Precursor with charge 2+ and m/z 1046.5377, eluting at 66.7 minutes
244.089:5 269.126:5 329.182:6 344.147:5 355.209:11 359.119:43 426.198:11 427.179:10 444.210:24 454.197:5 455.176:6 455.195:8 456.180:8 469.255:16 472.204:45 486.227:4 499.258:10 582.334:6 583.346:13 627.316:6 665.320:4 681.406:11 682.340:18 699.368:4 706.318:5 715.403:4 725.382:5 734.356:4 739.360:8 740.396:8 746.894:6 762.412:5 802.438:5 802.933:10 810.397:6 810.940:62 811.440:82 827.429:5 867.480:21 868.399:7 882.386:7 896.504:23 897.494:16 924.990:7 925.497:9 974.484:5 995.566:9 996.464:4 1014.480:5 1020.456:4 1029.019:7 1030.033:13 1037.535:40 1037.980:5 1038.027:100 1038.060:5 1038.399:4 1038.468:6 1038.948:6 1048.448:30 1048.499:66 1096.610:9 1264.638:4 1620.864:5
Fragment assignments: y(3) = 355.209; y(4) = 469.255; y(5) = 582.334; y(6) = 681.406; y(8) = 896.504; y(9) = 995.566; y(10) = 1096.610; y(14)^2+ = 762.412; y(15) = 1620.864; y(15)^2+ = 810.940; y(16)^2+ = 867.480; y(17)^2+ = 924.990; b(2) = 244.089; b(3) = 359.119; b(4) = 472.204; b(6) = 682.340; b(7) = 739.360; b(8) = 868.399; b(9) = 996.464; b(4)-H2O = 454.197; b(4)-NH3 = 455.176; b(6)-NH3 = 665.320; a(4) = 444.210; p-H2O^2+ = 1037.535; p-NH3^2+ = 1038.027; QTV internal = 329.182; DDI internal = 344.147; y(15)^2+ M+1 = 811.440; y(17)^2+ M+1 = 925.497
ID: QDDIPLGEQTVSQVLNHAK
How sure: 0.99
Other possibilities: none close
PTMs: none; Formula: C89H146N26O32; Monoisotopic mass: 2091.0596 Da; Error: +0.6 ppm; Bond coverage: 14 of 18; Stretches of unproven order: Q1-D2, S12-Q13, H17-K19

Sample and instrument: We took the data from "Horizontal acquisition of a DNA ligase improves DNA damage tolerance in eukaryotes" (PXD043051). In terms of species, the sample is from Adineta vaga. Experimental condition: material: whole animal soluble protein extract. The digest was prepared with trypsin. Spectra from timsTOF Pro.